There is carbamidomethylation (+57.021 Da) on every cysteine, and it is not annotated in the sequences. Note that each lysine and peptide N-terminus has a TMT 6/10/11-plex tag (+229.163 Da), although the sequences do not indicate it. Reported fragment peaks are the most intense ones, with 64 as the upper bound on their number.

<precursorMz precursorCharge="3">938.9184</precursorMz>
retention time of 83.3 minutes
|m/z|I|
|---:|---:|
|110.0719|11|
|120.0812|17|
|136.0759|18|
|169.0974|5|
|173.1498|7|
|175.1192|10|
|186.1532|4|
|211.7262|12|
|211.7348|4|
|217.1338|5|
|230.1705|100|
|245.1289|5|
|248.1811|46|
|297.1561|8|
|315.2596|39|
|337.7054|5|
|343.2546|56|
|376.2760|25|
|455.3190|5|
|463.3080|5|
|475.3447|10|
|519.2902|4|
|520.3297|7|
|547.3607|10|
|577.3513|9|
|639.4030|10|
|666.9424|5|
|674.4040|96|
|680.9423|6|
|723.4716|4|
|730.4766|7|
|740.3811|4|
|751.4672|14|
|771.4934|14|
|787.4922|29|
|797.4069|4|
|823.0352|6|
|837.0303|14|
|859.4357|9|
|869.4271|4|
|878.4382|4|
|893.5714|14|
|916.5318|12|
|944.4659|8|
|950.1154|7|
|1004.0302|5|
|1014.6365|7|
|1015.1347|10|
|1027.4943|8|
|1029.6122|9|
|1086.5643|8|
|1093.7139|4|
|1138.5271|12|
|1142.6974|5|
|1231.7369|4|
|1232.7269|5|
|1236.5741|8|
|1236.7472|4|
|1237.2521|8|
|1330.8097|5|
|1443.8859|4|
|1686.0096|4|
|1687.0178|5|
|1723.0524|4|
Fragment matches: [(376.2760, "y1 +K"), (463.3080, "y2 +S"), (520.3297, "y3 +G"), (577.3513, "y4 +G"), (674.4040, "y5 +P"), (337.7054, "y5^2"), (787.4922, "y6 +I"), (916.5318, "y7 +E"), (1029.6122, "y8 +I"), (1142.6974, "y9 +L"), (1236.7472, "y20^2"), (343.2546, "b1 +I"), (639.4030, "b4 +PAQ"), (1093.7139, "b6 +PK"), (547.3607, "b6^2"), (680.9423, "b9^2 +PGL"), (730.4766, "b10^2 +V"), (837.0303, "b12^2 +NV"), (893.5714, "b13^2 +L"), (950.1154, "b14^2 +I"), (1014.6365, "b15^2 +E"), (315.2596, "a1"), (169.0974, "internal-PA"), (297.1561, "internal-PAQ"), (455.3190, "internal-PK"), (751.4672, "internal-PAQPK"), (230.1705, "tag ion"), (1015.1347, "b15^2 isotope"), (1237.2521, "y20^2 isotope")]
Peptide call: IPAQPKPGLVNVLIEIPGGSK
Match probability: 0.99
Other candidates: none in contention
Elemental formula: C122[13C]12H227N28[15N]3O33
Theoretical neutral mass: 2813.7351 Da
Precursor error: -0.6 ppm
Bonds covered: 14 of 20
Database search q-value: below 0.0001
From protein: Inorganic pyrophosphatase (ppa, Q31NF6)
Protein's organism: Synechococcus elongatus
Precursor neutral mass: 2813.733 Da

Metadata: Sample species: Synechococcus elongatus PCC 7942 = FACHB-805. Sample conditions: strain: PCC 7942; method: TMT labelling, nanoLC-MS/MS Q Exactive HF-X, HCD DDA; mixed conditions: uninduced, 2 h induced, 4 h induced degron system (3 replicates each). Proteolysis was carried out with trypsin.